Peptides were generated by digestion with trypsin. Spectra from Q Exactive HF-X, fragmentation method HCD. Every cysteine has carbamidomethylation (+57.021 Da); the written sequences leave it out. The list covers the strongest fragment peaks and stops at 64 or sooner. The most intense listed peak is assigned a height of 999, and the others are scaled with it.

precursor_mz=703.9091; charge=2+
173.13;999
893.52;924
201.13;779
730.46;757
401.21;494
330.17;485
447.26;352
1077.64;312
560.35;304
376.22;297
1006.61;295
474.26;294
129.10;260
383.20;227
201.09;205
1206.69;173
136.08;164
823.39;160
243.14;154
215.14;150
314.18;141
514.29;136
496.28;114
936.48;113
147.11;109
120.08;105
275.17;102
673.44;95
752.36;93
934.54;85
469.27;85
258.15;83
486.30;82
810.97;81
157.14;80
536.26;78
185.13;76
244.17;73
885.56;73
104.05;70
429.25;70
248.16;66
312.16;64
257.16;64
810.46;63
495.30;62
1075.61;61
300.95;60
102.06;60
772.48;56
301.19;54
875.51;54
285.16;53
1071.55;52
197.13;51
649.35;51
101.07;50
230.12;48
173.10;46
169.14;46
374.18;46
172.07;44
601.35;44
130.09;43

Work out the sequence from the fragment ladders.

Precursor neutral mass is 1405.804 Da (m/z 703.9091, charge state 2+).

The y ladder begins at 19.018 (water plus a proton) and is read from the C-terminus:
y1 147.11: +128.09 = K
y2 275.17: +128.06 = Q
y3 376.22: +101.05 = T
y4 447.26: +71.04 = A
y5 560.35: +113.09 = L/I
y6 673.44: +113.09 = L/I
y7 730.46: +57.02 = G
y8 893.52: +163.06 = Y
y9 1006.61: +113.09 = L/I
y10 1077.64: +71.03 = A
y11 1206.69: +129.05 = E
How far from the last y ion to MH+? 200.12 = a gap that fits L/I + S, or T + V (order open)

From a start of one proton (1.007), the b ions read from the N-terminal end:
b2 201.13: +200.12 = a gap that fits L/I + S, or T + V (order open)
b3 330.17: +129.04 = E
b4 401.21: +71.04 = A
b5 514.29: +113.08 = L/I

That gives [200.12 Da]EALYGLLATQK; these steps do not settle the rest. Any L could be I.

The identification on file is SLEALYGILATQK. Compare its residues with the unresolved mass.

SL weighs 200.116, for the gap of 200.12.
Peptide mass: 1405.782 Da (calculated).

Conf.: secure
Matched peaks:
147.11 → y(1)
275.17 → y(2)
376.22 → y(3)
447.26 → y(4)
560.35 → y(5)
673.44 → y(6)
730.46 → y(7)
893.52 → y(8)
1006.61 → y(9)
1077.64 → y(10)
1206.69 → y(11)
201.13 → b(2)
330.17 → b(3)
401.21 → b(4)
514.29 → b(5)
129.10 → y(1)-18
130.09 → y(1)-17
257.16 → y(2)-18
258.15 → y(2)-17
429.25 → y(4)-18
875.51 → y(8)-18
495.30 → y(9)-17(2+)
312.16 → b(3)-18
383.20 → b(4)-18
496.28 → b(5)-18
173.13 → a(2)
486.30 → a(5)
157.14 → int AL-28
173.10 → int AT
185.13 → int AL
201.09 → int EA
215.14 → int LE-28
230.12 → int TQ
243.14 → int LE
314.18 → int LEA
101.07 → immonium Q
102.06 → immonium E
136.08 → immonium Y
Another precursor seems to contribute: KIPAYGFIGQVLAYDPETK (3+), giving y(2) 248.16, y(4) 474.26, y(6) 752.36, y(7) 823.39, y(8) 936.48, b(10) 1075.61